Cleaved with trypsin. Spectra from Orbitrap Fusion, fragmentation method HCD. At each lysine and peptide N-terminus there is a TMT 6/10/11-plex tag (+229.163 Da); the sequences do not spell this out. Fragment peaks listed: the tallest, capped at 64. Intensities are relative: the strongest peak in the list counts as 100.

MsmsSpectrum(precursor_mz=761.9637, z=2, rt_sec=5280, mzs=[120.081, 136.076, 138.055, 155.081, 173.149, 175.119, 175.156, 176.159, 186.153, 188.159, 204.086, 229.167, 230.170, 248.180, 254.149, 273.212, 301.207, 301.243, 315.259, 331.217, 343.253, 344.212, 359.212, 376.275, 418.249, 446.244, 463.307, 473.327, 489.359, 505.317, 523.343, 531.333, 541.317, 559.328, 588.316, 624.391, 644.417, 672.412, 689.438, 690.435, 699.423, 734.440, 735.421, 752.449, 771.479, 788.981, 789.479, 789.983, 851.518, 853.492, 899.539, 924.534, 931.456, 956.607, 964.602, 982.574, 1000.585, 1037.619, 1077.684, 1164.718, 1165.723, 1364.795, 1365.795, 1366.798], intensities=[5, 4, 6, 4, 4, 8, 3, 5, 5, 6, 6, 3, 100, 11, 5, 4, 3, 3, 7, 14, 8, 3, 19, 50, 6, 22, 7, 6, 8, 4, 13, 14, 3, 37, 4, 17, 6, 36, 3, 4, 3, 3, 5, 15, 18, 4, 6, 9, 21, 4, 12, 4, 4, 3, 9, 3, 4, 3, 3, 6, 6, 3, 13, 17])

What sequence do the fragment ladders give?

Precursor (2+) at m/z 761.9637: neutral mass 1521.913 Da.

y ladder, starting at 19.018 for water plus a proton, read from the C-terminus:
y1 376.275: +357.257 = K(+229.16)
y2 523.343: +147.068 = F
y3 624.391: +101.048 = T
y4 752.449: +128.058 = Q
y5 851.518: +99.069 = V
y6 964.602: +113.084 = L/I
y7 1077.684: +113.082 = L/I
y8 1164.718: +87.034 = S
Beyond the last y ion, up to the whole peptide (MH+): 358.20 = E with the terminal +229.16

b ions read from the N-terminal end; the starting point is a proton (1.007):
b1 359.212: +358.205 = E with the terminal +229.16
b2 446.244: +87.032 = S
b3 559.328: +113.084 = L/I
b4 672.412: +113.084 = L/I
b5 771.479: +99.067 = V
b6 899.539: +128.060 = Q
b7 1000.585: +101.046 = T
What remains between the final b ion and the whole peptide (MH+, less water)? 504.32 = a gap (could be F + K(+229.16), in either order)

ESLIVQTFK, calculated mass 1521.917 Da, is the peptide that was matched. The mass differences alone cannot distinguish L from I.

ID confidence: secure
Fragment ions:
  120.08 imm. F
  230.17 cleaved tag
  331.22 a1
  359.21 b1
  376.28 y1
  418.25 a2
  446.24 b2
  523.34 y2
  531.33 a3
  541.32 b3-H2O
  559.33 b3
  624.39 y3
  644.42 a4
  672.41 b4
  734.44 y4-H2O
  735.42 y4-NH3
  752.45 y4
  771.48 b5
  851.52 y5
  899.54 b6
  964.60 y6
  982.57 b7-H2O
  1000.59 b7
  1077.68 y7
  1164.72 y8
  1165.72 y8 isotope